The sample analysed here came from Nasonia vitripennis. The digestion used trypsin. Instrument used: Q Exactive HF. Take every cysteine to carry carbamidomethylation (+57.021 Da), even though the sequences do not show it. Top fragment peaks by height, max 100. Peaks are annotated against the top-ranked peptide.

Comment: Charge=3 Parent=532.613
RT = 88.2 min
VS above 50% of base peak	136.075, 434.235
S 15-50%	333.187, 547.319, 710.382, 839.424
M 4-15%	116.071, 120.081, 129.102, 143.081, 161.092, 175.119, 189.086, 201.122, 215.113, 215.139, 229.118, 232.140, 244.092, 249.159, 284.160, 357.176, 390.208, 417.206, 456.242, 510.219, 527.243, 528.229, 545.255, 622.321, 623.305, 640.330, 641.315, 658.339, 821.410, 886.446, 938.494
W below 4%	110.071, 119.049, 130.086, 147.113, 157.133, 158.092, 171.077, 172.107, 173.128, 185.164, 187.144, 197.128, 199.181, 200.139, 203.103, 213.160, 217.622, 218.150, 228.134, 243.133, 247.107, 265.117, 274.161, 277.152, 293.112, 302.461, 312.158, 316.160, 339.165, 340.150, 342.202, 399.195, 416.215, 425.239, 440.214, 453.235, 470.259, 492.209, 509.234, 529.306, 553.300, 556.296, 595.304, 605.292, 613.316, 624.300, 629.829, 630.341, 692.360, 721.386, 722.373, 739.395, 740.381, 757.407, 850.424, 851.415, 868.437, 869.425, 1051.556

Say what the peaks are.
175.119,y1 +R
232.140,y2 +G
333.187,y3 +T
434.235,y4 +T
217.622,y4++
547.319,y5 +I
274.161,y5++
710.382,y6 +Y
839.424,y7 +E
938.494,y8 +V
189.086,b2 +ST
416.215,b4 +LN
545.255,b5 +E
658.339,b6 +L
757.407,b7 +V
886.446,b8 +E
158.092,y1-NH3
215.113,y2-NH3
316.160,y3-NH3
417.206,y4-NH3
529.306,y5-H2O
821.410,y7-H2O
171.077,b2-H2O
284.160,b3-H2O
527.243,b5-H2O
528.229,b5-NH3
640.330,b6-H2O
641.315,b6-NH3
739.395,b7-H2O
740.381,b7-NH3
868.437,b8-H2O
869.425,b8-NH3
161.092,a2
630.341,a6
185.164,internal-LV-CO
187.144,internal-TL-CO
197.128,internal-TL-H2O
200.139,internal-LN-CO
201.122,internal-VE-CO
203.103,internal-TT
213.160,internal-LV
215.139,internal-TL
228.134,internal-LN
229.118,internal-VE
243.133,internal-EL
244.092,internal-NE
249.159,internal-YI-CO
265.117,internal-EY-CO
277.152,internal-YI
293.112,internal-EY
339.165,internal-LNE-H2O
342.202,internal-ELV
357.176,internal-LNE
456.242,internal-NELV
470.259,internal-LNEL
136.075,immonium Y

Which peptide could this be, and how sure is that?
STLNELVEYITTGR
Estimated confidence: 99%
Alternatives: none